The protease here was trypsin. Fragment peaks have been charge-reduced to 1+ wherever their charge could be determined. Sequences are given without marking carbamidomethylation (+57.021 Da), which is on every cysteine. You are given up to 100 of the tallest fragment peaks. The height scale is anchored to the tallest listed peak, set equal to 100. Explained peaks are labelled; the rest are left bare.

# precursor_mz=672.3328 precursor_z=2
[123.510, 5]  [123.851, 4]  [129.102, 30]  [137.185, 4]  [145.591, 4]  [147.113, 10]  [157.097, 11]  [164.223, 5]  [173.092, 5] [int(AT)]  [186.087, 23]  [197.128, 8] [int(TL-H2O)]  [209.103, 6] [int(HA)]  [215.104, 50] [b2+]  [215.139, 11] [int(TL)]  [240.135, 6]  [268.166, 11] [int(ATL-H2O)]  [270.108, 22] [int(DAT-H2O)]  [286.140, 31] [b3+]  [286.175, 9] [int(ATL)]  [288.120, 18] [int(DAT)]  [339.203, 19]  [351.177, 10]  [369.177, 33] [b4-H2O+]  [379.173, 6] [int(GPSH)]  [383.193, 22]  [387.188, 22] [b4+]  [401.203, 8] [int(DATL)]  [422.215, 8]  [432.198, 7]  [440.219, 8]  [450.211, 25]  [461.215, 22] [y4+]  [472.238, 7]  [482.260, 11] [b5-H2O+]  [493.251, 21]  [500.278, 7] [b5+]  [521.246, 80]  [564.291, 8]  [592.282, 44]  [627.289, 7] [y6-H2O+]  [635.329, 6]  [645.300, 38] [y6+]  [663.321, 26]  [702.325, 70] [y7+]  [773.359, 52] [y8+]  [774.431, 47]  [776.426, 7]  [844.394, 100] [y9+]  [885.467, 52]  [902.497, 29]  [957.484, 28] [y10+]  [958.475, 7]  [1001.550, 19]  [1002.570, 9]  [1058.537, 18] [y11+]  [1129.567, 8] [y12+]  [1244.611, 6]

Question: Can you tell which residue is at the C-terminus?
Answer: Tyrosine, symbol Y.

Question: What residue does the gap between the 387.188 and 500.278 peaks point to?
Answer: For a gap of 113.090, the match is leucine or isoleucine (L/I), with residue mass 113.084.

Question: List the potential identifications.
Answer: VDATLAAGPSHAAY [high]

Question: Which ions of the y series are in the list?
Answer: y4, y6, y7, y8, y9, y10, y11 and y12.

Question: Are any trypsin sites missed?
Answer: Zero missed sites.